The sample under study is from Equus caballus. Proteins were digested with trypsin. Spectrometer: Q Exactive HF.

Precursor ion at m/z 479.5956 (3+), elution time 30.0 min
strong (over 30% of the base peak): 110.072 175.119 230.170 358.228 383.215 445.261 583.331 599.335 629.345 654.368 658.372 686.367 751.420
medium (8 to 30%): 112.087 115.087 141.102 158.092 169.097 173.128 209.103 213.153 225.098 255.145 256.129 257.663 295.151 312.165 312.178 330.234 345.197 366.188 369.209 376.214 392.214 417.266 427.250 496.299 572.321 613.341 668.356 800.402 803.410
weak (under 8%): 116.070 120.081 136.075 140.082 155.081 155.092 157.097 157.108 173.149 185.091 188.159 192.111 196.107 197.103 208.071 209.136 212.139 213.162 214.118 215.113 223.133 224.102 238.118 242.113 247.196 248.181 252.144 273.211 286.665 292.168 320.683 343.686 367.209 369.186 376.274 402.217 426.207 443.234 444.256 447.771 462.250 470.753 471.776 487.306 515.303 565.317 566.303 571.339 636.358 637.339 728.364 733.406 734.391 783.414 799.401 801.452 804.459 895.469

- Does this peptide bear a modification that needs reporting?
  Yes, it is modified: a TMT 6/10/11-plex tag on the N-terminus.

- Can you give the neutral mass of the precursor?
  1435.765 Da, obtained as 3 × (m/z − 1.00728).

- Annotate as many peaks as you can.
  y1 +R: 175.119
y2 +H: 312.178
y3 +A: 383.215
y3²⁺: 192.111
y4 +L: 496.299
y5 +S: 583.331
y5²⁺: 292.168
y6 +A: 654.368
y7 +P: 751.420
y7²⁺: 376.214
y9 +GS: 895.469
b1 +[TMT6plex]-Q: 358.228
b2 +S: 445.261
b4 +PG: 599.335
b5 +S: 686.367
b6 +P: 783.414
y1-H2O: 157.108
y1-NH3: 158.092
y2-NH3: 295.151
y3-NH3: 366.188
y5-H2O: 565.317
y5-NH3: 566.303
y6-H2O: 636.358
y6-NH3: 637.339
y7-H2O: 733.406
y7-NH3: 734.391
y7-H2O²⁺: 367.209
b2-H2O: 427.250
b5-H2O: 668.356
a1: 330.234
a2: 417.266
a4: 571.339
a5: 658.372
internal PA-CO: 141.102
internal PG: 155.081
internal SP-CO: 157.097
internal PA: 169.097
internal SP: 185.091
internal AH: 209.103
internal SPG-H2O: 224.102
internal SPA-H2O: 238.118
internal SPG: 242.113
internal SPA: 256.129
H immonium: 110.072
R-NH3 immonium: 112.087
whole tag: 230.170

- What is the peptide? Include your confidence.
  - [TMT6plex]-QSPGSPASLAHR (0.99)
Another precursor seems to contribute: [TMT6plex]-DGLGGPGR/2 at m/z 479.27, with b2 402.217, y5 443.234, b3 515.303, b4 572.321, y7 613.341, b5 629.345